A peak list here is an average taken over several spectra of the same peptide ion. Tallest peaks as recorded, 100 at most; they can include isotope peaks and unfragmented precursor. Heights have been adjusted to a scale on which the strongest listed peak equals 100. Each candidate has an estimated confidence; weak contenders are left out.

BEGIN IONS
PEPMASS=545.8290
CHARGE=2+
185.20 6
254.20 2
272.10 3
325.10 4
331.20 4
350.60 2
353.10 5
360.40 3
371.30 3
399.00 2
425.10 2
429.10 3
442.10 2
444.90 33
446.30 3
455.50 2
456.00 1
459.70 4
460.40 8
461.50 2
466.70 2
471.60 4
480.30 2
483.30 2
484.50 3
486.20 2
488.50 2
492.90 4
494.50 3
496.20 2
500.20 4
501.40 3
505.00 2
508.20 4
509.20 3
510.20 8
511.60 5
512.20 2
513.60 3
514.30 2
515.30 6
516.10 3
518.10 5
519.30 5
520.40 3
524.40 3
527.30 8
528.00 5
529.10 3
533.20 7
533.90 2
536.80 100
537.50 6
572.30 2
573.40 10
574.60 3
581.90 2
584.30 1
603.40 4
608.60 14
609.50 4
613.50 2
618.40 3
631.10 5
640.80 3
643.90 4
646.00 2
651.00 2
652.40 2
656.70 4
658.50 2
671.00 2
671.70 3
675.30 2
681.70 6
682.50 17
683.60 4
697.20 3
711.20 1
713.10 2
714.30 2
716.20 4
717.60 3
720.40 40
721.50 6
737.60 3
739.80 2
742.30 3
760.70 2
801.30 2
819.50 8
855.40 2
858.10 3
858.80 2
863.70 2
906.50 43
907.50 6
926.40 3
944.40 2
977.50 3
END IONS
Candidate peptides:
#1 LASVFIEIAK - 0.99
Formula: C52H87N11O14 | Theoretical neutral mass: 1089.6434 Da | Cleavages seen: 7 of 9 | Protein match: Uncharacterized protein C328.01c (SPAC328.01c, O14116) | Order not fixed by the main ion series: I8-K10
Ions assigned:
- b2, 185.20
- b3, 272.10
- y3, 331.20
- b4, 371.30
- y8-H2O 2+, 444.90
- y4, 460.40
- y4 M+1, 461.50
- b5-H2O, 500.20
- parent-H2O 2+, 536.80
- y5, 573.40
- y5 M+1, 574.60
- y6, 720.40
- y6 M+1, 721.50
- y7, 819.50
- y8, 906.50
- y8 M+1, 907.50
- y9, 977.50

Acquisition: Species of origin: Schizosaccharomyces pombe. Fragmentation = CID. MS2 resolution: low (0.5 m/z tolerance).